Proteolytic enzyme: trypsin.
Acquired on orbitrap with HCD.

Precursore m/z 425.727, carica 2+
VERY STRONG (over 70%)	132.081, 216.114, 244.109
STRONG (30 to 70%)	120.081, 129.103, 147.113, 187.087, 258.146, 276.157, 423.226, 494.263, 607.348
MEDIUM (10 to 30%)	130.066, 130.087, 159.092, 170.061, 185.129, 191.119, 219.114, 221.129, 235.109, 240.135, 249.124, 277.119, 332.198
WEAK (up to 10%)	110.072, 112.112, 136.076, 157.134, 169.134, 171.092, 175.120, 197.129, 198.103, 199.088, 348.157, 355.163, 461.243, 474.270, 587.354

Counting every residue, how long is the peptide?
A total of 7 residues.

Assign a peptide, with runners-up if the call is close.
GWIAFEK
Confidence: near certain

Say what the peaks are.
120.081 -> immonium F | 129.103 -> y1-H2O | 130.087 -> y1-NH3 | 147.113 -> y1 | 157.134 -> internal IA-CO | 159.092 -> immonium W | 185.129 -> internal IA | 191.119 -> internal AF-CO | 216.114 -> a2 | 219.114 -> internal AF | 244.109 -> b2 | 249.124 -> internal FE-CO | 258.146 -> y2-H2O | 276.157 -> y2 | 277.119 -> internal FE | 332.198 -> internal IAF | 348.157 -> internal AFE | 423.226 -> y3 | 461.243 -> internal IAFE | 494.263 -> y4 | 607.348 -> y5

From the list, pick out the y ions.
y1, y2, y3, y4 and y5.

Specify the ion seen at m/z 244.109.
Ion b2 is the peak at m/z 244.109: the first 2 residues (GW), charge 1+.

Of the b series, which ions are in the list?
b2.

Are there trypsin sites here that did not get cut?
No site was missed.